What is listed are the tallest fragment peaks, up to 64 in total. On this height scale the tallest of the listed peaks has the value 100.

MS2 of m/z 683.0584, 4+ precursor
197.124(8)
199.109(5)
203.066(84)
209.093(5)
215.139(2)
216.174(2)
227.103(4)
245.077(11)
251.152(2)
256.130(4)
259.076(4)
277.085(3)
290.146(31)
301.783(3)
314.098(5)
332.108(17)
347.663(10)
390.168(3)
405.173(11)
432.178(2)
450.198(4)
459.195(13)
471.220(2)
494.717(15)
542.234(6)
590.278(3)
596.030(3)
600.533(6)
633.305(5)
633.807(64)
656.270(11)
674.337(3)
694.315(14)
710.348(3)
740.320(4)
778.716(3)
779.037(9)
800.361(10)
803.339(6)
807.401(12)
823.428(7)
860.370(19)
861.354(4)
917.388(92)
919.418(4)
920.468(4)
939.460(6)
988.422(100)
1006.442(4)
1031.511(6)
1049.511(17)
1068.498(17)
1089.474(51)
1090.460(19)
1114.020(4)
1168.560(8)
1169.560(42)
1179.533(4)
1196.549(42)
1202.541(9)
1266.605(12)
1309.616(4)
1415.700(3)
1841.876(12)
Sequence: SDEPGTTEAHLIEM[Oxidation]LTAGGFNHDDR (prob. 0.99)
Formula: C113H173N33O44S; Precursor mass error: +0.4 ppm; Matched intensity: 59%; Bond coverage: 13 of 24; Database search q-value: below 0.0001; From protein: Uncharacterized protein (SMACR_03826, A0A8S8ZLJ8); Neutral mass: 2728.204 Da; Order not shown by the fragments: S1-D2, P4-A9, H10-M14, D24-R25
Annotated peaks:
ion	m/z
int. EP-CO	199.11
b2+	203.07
int. EP-H2O	209.09
int. LT	215.14
int. EP	227.10
int. DE	245.08
int. HL	251.15
int. PGT	256.13
int. EM[Oxidation]-H2O	259.08
int. EM[Oxidation]	277.09
y2+	290.15
b3-H2O+	314.10
b3+	332.11
int. IEM[Oxidation]	390.17
y3+	405.17
y8-H2O++	450.20
y8++	459.20
y9++	494.72
y4+	542.23
y5+	656.27
y6+	803.34
y7+	860.37
y8+	917.39
y9+	988.42
y10+	1089.47
y20-NH3++	1114.02
y11+	1202.54
y16+	1841.88

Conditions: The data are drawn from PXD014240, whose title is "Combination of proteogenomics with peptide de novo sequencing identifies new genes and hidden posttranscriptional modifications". organism=Sordaria macrospora. The sample: strain: R19027 (wild type); genotype: wild type; genome: PRJNA391581; material: mycelium; time: 7 days; medium: BMM liquid medium; method: trypsin digestion, pH 8. The peptides come from proteins digested with trypsin.